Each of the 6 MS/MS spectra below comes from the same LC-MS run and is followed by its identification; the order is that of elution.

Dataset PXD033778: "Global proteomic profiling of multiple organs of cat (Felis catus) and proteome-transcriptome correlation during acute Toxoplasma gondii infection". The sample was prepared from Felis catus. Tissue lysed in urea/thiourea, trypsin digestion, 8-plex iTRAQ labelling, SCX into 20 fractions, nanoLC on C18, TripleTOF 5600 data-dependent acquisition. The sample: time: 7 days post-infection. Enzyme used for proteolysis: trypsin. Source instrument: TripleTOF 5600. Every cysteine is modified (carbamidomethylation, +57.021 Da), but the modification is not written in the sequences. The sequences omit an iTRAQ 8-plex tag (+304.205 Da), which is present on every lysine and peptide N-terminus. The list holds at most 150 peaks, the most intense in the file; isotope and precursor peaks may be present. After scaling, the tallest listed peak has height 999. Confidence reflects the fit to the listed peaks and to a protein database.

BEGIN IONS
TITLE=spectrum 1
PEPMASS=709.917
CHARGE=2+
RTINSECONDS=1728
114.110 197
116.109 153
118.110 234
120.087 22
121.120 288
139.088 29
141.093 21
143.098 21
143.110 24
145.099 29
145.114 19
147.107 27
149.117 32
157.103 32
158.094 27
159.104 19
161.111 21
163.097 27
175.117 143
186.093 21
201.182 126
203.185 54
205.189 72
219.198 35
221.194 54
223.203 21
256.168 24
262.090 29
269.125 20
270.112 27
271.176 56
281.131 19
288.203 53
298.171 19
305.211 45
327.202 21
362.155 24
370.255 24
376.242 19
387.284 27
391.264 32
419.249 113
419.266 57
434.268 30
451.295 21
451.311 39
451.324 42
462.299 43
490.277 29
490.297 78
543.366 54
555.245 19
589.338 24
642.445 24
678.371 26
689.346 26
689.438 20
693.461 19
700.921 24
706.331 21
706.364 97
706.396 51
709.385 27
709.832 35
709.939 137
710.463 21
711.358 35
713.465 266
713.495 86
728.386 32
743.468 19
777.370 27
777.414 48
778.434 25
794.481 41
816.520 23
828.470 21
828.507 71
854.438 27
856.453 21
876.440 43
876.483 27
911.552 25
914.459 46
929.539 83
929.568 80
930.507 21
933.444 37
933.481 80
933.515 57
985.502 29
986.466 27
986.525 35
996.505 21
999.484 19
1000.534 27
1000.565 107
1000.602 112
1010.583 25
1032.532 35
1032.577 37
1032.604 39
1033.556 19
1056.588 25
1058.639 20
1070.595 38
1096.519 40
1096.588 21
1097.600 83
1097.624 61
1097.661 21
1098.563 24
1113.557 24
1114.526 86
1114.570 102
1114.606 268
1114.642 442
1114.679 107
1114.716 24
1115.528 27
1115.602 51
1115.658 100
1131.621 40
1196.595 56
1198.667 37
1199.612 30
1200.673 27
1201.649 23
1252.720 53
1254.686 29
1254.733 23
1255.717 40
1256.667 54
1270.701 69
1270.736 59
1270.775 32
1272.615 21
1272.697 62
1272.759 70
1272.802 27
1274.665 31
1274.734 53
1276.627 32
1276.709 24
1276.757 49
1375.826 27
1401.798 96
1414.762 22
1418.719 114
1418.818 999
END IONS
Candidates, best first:
#1 NATDAVGVVLR	secure, 99%
Matched peaks:
tag reporter: 114.110
tag reporter: 116.109
tag reporter: 118.110
tag reporter: 121.120
y1-NH3: 158.094
y1: 175.117
y2-NH3: 271.176
y2: 288.203
whole tag: 305.211
internal-AVGV: 327.202
a1: 391.264
b1: 419.249
a2: 462.299
b2: 490.297
y5: 543.366
a4: 678.371
b4-NH3: 689.346
p-H2O^2: 700.921
b4: 706.364
y7: 713.465
b5: 777.414
y8: 828.507
b6: 876.483
y9: 929.539
b7: 933.481
y10: 1000.565
b8: 1032.577
b9-NH3: 1114.606
b9: 1131.621
p: 1418.818

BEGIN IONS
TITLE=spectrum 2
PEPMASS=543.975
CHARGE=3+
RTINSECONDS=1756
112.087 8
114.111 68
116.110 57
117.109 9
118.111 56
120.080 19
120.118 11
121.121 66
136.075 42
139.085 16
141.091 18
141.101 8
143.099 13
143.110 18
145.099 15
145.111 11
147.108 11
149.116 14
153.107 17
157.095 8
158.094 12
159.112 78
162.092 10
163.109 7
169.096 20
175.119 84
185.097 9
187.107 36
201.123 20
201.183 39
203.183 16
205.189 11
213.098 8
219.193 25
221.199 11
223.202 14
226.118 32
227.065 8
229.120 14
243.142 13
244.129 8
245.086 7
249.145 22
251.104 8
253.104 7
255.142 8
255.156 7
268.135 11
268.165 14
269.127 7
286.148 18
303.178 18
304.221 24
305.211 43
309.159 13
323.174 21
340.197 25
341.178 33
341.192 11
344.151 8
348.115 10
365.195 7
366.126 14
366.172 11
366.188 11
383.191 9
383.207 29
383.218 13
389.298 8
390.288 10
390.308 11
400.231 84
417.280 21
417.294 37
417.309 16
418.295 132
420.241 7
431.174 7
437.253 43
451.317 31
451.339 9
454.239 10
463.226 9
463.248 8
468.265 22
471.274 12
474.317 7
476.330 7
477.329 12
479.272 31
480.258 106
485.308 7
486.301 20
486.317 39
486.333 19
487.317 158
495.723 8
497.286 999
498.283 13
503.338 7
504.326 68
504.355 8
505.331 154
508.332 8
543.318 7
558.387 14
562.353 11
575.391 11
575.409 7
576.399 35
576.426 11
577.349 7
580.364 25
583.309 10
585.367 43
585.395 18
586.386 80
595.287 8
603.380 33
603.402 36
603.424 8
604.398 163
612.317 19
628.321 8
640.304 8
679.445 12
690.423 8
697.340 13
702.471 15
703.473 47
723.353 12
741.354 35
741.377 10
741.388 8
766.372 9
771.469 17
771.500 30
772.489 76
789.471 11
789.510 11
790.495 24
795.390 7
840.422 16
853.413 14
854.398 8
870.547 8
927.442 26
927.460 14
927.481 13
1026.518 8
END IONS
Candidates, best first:
#1 LSVVSVEDPPQR	secure, 99%
Matched peaks:
imm(R-NH3): 112.087
tag reporter: 114.111
tag reporter: 116.110
tag reporter: 117.109
tag reporter: 118.111
tag reporter: 120.118
tag reporter: 121.121
y1-NH3: 158.094
internal-SV-CO: 159.112
internal-SV-H2O: 169.096
y1: 175.119
internal-SV: 187.107
internal-VE-CO: 201.123
internal-PQ: 226.118
internal-VE: 229.120
y4^2: 249.145
y2-NH3: 286.148
y2: 303.178
whole tag: 305.211
internal-PPQ: 323.174
y3-NH3: 383.207
a1: 390.308
y3: 400.231
b1: 418.295
a2: 477.329
y4-H2O: 479.272
y4-NH3: 480.258
b2-H2O: 487.317
y4: 497.286
b2: 505.331
a3: 576.399
b3-H2O: 586.386
y5-NH3: 595.287
b3: 604.398
y5: 612.317
b4: 703.473
y6-H2O: 723.353
y6: 741.354
b5-H2O: 772.489
b5: 790.495
y7: 840.422
y8: 927.460
y9: 1026.518

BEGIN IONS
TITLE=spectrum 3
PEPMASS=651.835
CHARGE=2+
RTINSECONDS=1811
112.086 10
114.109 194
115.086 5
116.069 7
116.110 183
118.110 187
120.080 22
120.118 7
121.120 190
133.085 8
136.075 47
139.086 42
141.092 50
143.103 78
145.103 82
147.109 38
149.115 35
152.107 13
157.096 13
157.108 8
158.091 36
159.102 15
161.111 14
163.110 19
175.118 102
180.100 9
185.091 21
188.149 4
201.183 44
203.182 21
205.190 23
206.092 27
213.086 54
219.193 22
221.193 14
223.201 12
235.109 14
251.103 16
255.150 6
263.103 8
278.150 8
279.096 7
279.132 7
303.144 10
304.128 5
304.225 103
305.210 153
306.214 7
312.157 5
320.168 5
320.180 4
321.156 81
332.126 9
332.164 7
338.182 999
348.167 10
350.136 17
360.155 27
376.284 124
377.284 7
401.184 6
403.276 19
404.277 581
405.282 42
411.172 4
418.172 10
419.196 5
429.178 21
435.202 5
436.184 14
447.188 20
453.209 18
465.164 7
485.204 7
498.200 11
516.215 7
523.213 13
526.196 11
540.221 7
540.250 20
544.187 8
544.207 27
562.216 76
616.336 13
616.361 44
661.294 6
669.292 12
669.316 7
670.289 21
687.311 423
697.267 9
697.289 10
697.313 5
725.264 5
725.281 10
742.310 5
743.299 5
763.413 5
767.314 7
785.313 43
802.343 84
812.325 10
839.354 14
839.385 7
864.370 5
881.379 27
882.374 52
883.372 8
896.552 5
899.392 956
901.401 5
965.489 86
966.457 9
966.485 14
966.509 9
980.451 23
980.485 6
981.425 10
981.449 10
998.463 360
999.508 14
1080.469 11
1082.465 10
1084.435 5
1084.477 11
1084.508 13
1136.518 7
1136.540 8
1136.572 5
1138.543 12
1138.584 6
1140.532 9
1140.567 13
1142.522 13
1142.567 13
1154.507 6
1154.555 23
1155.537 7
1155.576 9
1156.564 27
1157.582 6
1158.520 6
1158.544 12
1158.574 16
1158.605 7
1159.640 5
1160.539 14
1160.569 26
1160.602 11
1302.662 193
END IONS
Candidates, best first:
#1 VPDFSDYR	secure, 99%
Matched peaks:
imm(R-NH3): 112.086
tag reporter: 114.109
tag reporter: 116.110
tag reporter: 118.110
tag reporter: 120.118
tag reporter: 121.120
imm(Y): 136.075
y1-H2O: 157.108
y1-NH3: 158.091
y1: 175.118
internal-PD-CO: 185.091
internal-PD: 213.086
internal-FS: 235.109
internal-DY-CO: 251.103
internal-DF: 263.103
internal-DY: 279.096
whole tag: 305.210
whole tag iso1: 306.214
y2-NH3: 321.156
internal-DFS-H2O: 332.126
y2: 338.182
internal-DFS: 350.136
internal-PDF: 360.155
a1: 376.284
a1 iso1: 377.284
b1: 404.277
b1 iso1: 405.282
y3-H2O: 435.202
y3-NH3: 436.184
internal-PDFS: 447.188
y3: 453.209
internal-DFSD: 465.164
y4-NH3: 523.213
y4: 540.250
internal-PDFSD: 562.216
b3: 616.361
y5-H2O: 669.292
y5-NH3: 670.289
y5: 687.311
internal-PDFSDY: 725.281
y6-NH3: 785.313
y6: 802.343
y7-H2O: 881.379
y7-NH3: 882.374
y7-NH3 iso1: 883.372
y7: 899.392
b6: 965.489
b6 iso1: 966.485
p: 1302.662

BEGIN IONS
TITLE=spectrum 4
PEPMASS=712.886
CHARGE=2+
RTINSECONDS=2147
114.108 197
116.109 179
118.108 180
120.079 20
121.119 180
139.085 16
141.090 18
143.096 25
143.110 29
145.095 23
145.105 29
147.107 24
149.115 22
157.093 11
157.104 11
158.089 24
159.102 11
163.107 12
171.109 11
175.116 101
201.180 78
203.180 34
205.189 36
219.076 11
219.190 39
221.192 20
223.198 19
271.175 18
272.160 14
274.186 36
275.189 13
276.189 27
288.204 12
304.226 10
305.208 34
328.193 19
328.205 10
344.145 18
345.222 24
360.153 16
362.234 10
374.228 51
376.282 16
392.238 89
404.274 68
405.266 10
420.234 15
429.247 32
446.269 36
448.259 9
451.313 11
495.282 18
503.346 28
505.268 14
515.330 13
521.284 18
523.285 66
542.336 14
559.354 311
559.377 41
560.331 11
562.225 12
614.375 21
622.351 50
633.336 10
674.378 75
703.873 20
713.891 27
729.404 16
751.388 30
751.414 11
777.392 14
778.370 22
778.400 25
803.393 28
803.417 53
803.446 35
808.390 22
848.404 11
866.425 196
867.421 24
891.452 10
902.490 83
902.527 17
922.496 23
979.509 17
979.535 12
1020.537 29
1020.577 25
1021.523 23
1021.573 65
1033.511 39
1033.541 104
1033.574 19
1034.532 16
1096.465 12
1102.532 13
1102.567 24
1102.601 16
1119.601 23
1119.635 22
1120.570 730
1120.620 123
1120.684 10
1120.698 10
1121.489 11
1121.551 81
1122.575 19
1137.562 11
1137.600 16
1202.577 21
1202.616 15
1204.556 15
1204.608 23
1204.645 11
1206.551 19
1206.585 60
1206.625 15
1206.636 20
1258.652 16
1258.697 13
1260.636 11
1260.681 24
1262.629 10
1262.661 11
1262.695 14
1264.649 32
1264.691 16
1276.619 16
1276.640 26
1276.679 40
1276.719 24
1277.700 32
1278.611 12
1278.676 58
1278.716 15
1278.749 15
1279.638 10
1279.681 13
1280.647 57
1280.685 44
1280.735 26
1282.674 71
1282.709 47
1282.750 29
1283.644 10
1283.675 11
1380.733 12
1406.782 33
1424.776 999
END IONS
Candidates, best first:
#1 SMVEDITGLR	secure, 99%
Matched peaks:
tag reporter: 114.108
tag reporter: 116.109
tag reporter: 118.108
tag reporter: 121.119
y1-NH3: 158.089
y1: 175.116
y2-NH3: 271.175
internal-ITG: 272.160
y2: 288.204
y3-NH3: 328.193
internal-VED: 344.145
y3: 345.222
b1: 392.238
y4-NH3: 429.247
y4: 446.269
a2: 495.282
b2-H2O: 505.268
b2: 523.285
y5-NH3: 542.336
y5: 559.354
b3: 622.351
y6: 674.378
p-H2O^2: 703.873
b4: 751.388
y7: 803.417
b5-H2O: 848.404
b5: 866.425
b5 iso1: 867.421
y8: 902.490
b6: 979.509
y9: 1033.541
b8: 1137.562

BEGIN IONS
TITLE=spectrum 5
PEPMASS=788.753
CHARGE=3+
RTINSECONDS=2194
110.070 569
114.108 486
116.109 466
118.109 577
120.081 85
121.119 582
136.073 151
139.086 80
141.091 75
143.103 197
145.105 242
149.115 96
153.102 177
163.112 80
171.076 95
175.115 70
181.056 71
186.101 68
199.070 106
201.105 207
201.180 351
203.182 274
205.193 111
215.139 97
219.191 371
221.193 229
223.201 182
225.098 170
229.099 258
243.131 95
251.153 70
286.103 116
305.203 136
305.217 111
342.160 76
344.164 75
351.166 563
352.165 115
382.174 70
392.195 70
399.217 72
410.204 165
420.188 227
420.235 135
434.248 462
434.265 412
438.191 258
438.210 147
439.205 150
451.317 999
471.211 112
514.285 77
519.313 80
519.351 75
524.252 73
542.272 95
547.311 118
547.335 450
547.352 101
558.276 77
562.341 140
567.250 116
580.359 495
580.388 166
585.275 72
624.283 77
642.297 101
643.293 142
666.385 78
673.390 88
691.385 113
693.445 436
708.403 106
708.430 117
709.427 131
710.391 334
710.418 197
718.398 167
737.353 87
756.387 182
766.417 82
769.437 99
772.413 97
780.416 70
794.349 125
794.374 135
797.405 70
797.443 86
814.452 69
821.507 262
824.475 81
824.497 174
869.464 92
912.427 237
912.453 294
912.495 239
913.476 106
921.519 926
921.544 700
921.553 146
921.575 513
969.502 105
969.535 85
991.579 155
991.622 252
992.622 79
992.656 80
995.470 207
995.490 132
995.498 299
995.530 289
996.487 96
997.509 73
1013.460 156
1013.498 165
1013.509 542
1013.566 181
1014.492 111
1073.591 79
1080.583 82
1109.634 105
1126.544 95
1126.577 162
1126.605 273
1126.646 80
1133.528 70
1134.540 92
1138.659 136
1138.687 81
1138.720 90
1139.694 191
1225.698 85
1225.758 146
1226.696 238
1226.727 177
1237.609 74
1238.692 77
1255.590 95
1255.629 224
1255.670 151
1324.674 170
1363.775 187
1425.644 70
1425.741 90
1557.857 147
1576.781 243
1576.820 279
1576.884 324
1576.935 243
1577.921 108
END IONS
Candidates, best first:
#1 EIYSDTLESTPMLEK	secure, 99%
Matched peaks:
tag reporter: 114.108
tag reporter: 116.109
tag reporter: 118.109
tag reporter: 121.119
imm(Y): 136.073
b1: 434.248
y1: 451.317
a2: 519.351
b2: 547.335
y2-H2O: 562.341
y2: 580.359
y3: 693.445
b3: 710.391
y10-NH3^2: 718.398
a4: 769.437
b4: 797.443
y4: 824.497
b5: 912.453
y5: 921.544
b6-H2O: 995.498
b6: 1013.509
y7: 1109.634
b7: 1126.605
b8-H2O: 1237.609
b8: 1255.629
b9-H2O: 1324.674

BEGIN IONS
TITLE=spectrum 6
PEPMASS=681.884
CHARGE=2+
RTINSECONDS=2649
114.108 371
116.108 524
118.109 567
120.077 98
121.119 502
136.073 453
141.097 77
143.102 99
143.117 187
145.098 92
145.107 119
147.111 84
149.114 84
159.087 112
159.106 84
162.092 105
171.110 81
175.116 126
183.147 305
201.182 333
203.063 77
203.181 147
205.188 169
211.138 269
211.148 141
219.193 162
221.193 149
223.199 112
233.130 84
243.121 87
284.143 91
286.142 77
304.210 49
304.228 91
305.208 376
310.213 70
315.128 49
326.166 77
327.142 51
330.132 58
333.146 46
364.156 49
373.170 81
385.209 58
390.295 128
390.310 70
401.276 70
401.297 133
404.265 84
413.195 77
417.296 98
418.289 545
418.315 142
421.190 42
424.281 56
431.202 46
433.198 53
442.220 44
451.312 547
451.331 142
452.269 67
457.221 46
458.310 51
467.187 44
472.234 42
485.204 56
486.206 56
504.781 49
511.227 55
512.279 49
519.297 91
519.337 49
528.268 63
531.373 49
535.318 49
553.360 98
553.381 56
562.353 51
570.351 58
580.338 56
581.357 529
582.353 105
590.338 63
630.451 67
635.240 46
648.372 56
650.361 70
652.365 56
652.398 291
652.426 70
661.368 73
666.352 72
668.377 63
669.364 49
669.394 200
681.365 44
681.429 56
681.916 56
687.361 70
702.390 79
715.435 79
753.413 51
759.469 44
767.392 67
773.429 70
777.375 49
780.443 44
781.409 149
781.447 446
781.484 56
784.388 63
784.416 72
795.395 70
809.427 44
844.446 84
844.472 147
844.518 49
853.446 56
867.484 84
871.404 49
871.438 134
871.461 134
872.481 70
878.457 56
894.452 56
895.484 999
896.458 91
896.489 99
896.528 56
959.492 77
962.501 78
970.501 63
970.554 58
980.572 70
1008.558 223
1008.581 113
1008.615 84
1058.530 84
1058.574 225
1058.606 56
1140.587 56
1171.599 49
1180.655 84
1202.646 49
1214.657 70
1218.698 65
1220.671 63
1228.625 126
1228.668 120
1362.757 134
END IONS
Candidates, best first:
#1 VDAAWDLLR	probable, 90%
Matched peaks:
tag reporter: 114.108
tag reporter: 116.108
tag reporter: 118.109
tag reporter: 121.119
y1: 175.116
b2: 519.297
a3: 562.353
b3: 590.338
b4: 661.368
y5: 702.390
y6: 773.429
y7: 844.472
y8: 959.492
b6: 962.501
p: 1362.757
Probable second peptide in the scan: IYAENLYGISDPLVSDSMK/4 at m/z 681.62, with b2 581.357, y2 582.353, b3 652.398, y4 784.416, b5 895.484, b6 1008.558, y8 1180.655